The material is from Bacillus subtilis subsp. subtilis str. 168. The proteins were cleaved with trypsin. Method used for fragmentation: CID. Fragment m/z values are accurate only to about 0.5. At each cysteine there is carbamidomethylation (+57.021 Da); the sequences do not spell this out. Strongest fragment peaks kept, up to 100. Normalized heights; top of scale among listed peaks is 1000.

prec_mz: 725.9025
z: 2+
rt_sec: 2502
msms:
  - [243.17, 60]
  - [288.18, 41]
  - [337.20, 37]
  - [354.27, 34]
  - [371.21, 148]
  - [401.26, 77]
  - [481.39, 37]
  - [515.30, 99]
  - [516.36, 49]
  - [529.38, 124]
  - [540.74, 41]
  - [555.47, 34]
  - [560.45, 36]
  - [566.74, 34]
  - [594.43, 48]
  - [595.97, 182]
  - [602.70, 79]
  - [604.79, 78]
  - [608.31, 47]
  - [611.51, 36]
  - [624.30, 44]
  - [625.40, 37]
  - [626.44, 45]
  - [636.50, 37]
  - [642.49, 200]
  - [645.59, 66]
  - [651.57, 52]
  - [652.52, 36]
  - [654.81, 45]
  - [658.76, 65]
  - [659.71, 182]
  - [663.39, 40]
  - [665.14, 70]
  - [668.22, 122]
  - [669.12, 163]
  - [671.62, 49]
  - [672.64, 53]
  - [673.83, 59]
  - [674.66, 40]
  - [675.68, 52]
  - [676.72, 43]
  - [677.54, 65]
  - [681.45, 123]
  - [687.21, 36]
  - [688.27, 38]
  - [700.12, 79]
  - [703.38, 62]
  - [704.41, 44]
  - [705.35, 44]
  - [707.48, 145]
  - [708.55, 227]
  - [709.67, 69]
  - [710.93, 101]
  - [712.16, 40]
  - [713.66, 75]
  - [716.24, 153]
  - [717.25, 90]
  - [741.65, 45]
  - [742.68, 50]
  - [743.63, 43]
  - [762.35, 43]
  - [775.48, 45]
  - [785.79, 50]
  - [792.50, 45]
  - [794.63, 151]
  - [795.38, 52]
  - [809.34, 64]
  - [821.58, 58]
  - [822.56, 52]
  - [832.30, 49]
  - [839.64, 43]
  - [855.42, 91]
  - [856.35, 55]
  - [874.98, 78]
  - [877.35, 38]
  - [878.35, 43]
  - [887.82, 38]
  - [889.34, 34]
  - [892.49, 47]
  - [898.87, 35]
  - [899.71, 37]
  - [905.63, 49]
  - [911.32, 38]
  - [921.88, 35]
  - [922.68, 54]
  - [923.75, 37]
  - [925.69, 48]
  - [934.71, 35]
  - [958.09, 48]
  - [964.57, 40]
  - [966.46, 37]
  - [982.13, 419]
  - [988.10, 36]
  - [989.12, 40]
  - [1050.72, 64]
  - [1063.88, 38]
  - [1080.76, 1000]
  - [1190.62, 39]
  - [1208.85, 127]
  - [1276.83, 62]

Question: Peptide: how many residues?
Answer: Peptide length = 12 residues.

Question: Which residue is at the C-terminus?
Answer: Arginine [R].

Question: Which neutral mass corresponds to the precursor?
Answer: 1449.790 Da. Working: subtract the proton mass 1.00728 from the m/z, then multiply by 2.

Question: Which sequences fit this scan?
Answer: {"NQQPQNVLQLLR": "confident, 99%"}

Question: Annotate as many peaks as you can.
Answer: 243.17 = b2 | 288.18 = y2 | 354.27 = b3-NH3 | 371.21 = b3 | 401.26 = y3 | 529.38 = y4 | 642.49 = y5 | 669.12 = y11++ | 741.65 = y6 | 809.34 = b7 | 855.42 = y7 | 856.35 = y7 isotope | 1080.76 = y9 | 1208.85 = y10 | 1276.83 = b11